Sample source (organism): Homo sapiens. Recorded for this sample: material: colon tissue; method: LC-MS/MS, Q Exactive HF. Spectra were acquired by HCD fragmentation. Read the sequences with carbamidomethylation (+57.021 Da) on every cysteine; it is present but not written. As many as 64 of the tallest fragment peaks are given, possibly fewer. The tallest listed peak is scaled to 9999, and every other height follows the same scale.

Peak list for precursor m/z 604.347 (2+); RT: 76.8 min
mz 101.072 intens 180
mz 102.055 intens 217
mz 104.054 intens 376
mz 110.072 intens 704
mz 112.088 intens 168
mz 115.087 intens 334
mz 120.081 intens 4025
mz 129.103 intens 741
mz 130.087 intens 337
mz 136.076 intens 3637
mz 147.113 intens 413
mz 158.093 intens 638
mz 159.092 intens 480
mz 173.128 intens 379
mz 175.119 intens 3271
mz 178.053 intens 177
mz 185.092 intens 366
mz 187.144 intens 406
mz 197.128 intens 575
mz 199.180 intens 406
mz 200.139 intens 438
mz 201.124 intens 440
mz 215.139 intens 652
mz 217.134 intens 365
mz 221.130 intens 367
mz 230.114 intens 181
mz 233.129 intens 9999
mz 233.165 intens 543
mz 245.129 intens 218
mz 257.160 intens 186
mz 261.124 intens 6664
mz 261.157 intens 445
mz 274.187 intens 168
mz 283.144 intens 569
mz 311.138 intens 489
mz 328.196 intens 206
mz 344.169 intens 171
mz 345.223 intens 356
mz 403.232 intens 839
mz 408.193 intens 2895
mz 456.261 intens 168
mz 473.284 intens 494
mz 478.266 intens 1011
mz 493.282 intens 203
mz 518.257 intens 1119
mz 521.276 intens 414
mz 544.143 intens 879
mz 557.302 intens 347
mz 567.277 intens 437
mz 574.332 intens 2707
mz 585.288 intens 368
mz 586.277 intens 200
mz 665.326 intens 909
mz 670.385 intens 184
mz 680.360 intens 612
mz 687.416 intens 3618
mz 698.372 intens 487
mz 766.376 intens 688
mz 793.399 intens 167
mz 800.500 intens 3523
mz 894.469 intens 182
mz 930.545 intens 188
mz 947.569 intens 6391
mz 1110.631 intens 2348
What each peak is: 175.12 [y1] | 274.19 [y2] | 345.22 [y3] | 473.28 [y4] | 574.33 [y5] | 687.42 [y6] | 800.50 [y7] | 947.57 [y8] | 1110.63 [y9] | 261.12 [b2] | 408.19 [b3] | 521.28 [b4] | 158.09 [y1-NH3] | 257.16 [y2-NH3] | 328.20 [y3-NH3] | 456.26 [y4-NH3] | 557.30 [y5-NH3] | 670.39 [y6-NH3] | 930.55 [y8-NH3] | 233.13 [a2] | 493.28 [a4] | 187.14 [int(LT-CO)] | 197.13 [int(LT-H2O)] | 215.14 [int(LT)] | 230.11 [int(TQ)] | 283.14 [int(YF-CO)] | 311.14 [int(YF)] | 101.07 [immonium Q] | 112.09 [immonium R-NH3] | 120.08 [immonium F] | 136.08 [immonium Y]
Candidates, best first: {"PYFLLTQAVR": 0.99}
Modified residues: none | Chemical formula: C58H90N14O14 | Calculated mass: 1206.6761 Da | From protein: 26S proteasome non-ATPase regulatory subunit 3 (PSMD3, O43242) | Taxon: Homo sapiens | Measured neutral mass: 1206.679 Da